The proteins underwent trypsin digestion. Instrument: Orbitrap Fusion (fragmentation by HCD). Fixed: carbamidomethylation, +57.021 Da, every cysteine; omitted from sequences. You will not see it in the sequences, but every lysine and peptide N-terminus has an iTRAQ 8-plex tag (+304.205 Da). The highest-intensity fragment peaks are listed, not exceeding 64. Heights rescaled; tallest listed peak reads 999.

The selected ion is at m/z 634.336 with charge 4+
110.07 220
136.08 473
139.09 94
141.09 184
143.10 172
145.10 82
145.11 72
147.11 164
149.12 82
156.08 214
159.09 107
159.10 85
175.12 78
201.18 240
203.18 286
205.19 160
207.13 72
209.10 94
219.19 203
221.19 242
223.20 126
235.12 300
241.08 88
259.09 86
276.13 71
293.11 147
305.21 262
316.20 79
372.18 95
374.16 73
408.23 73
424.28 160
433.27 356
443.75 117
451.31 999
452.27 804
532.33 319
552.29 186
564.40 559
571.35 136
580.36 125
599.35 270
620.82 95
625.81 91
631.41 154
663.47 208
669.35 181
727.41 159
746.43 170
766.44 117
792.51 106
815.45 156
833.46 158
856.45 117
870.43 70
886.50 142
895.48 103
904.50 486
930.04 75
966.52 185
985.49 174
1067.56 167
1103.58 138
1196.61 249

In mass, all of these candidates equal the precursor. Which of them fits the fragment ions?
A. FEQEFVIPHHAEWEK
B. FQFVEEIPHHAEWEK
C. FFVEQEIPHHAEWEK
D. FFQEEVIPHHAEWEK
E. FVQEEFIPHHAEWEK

D (FFQEEVIPHHAEWEK). How many b and y ions does each candidate match? 11 for A, 11 for B, 11 for C, 13 for D and 10 for E.

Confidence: 0.99
Identified fragments: 451.31 is y1, 599.35 is b2, 110.07 is imm. H, 552.29 is y6++, 966.52 is y5, 669.35 is y8++, 985.49 is b5, 424.28 is a1, 727.41 is b3, 1103.58 is y6, 571.35 is a2, 580.36 is y2, 856.45 is b4, 766.44 is y3, 159.09 is imm. W, 895.48 is y4, 372.18 is int. PHH, 620.82 is y7++